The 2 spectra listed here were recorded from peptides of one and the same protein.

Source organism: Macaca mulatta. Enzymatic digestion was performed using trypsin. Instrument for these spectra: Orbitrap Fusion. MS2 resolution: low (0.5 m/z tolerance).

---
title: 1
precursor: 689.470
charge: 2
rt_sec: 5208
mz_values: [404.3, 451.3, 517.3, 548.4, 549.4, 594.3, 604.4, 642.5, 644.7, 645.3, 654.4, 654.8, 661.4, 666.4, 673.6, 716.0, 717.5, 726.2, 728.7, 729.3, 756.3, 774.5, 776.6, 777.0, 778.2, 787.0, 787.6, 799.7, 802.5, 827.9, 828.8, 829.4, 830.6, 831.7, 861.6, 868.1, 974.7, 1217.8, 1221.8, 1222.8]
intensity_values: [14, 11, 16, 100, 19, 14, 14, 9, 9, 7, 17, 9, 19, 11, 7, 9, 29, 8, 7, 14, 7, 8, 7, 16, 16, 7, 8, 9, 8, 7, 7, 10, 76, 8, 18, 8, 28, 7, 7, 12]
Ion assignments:
b1	404.3
y1	451.3
b2	517.3
y2	548.4
y2 13C	549.4
b3	604.4
y3	661.4
b4	717.5
y4	774.5
b5	830.6
b5 13C	831.7
y5	861.6
y6	974.7
Matches:
1. (tmtpro)-VISLLPK(tmtpro)	firm

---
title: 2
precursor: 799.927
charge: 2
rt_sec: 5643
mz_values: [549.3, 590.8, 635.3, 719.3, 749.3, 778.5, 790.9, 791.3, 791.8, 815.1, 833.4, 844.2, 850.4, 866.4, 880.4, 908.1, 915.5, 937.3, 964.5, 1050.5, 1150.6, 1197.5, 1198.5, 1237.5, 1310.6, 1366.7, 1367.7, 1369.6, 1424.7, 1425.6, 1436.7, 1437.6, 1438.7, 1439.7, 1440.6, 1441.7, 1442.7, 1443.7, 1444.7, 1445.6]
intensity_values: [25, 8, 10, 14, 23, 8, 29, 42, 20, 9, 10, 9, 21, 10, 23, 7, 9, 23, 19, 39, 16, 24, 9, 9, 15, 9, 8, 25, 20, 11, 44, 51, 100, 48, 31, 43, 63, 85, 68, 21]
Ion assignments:
y4	549.3
b3	635.3
y6	719.3
b4	749.3
prec-H2O++	791.3
y7-NH3	833.4
y7	850.4
b5	880.4
b6	937.3
y8	964.5
b7	1050.5
y9	1150.6
b8	1197.5
b8 13C	1198.5
y10	1237.5
b9	1310.6
b10	1424.7
b10 13C	1425.6
Matches:
1. (tmtpro)-GSWNMGIFLNR	firm

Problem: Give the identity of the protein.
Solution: Phosphatidylethanolamine binding protein 4 (PEBP4, F6S0N0).

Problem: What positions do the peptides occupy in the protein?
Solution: VISLLPK (161-167), GSWNMGIFLNR (173-183).

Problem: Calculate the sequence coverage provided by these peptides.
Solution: Coverage: 18 of 223 residues, 8%.